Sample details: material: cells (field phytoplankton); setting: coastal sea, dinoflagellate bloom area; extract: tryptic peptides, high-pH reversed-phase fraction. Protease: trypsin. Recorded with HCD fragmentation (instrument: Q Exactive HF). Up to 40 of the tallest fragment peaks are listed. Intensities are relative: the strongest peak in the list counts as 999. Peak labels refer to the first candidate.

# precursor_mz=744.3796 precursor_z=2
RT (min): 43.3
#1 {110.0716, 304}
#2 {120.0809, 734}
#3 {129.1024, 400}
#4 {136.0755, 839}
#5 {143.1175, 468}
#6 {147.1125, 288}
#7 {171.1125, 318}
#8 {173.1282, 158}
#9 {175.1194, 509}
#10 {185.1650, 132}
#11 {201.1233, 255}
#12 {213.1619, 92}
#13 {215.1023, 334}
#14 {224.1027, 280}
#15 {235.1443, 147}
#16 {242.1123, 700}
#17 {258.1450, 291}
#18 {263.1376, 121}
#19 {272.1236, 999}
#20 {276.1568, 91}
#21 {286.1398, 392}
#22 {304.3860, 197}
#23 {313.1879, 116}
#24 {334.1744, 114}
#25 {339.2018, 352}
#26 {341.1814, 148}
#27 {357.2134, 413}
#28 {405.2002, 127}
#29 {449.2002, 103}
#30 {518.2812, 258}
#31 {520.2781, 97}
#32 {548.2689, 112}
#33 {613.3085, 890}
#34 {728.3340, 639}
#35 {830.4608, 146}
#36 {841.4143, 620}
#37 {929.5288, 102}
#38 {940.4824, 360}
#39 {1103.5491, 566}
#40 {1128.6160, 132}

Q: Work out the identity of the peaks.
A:
immonium F	120.0809
immonium Y	136.0755
internal GI-CO	143.1175
internal GI	171.1125
y1	175.1194
b2	215.1023
internal YV-CO	235.1443
internal YV	263.1376
b3	272.1236
internal DGI	286.1398
internal GIY	334.1744
internal DGIY	449.2002
a5	520.2781
b5	548.2689
y5	613.3085
y6	728.3340
y7	841.4143
y8	940.4824
y9	1103.5491

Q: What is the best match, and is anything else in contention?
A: VDGIYVIN(deam)GFYAR - secure

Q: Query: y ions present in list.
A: y1, y5, y6, y7, y8 and y9.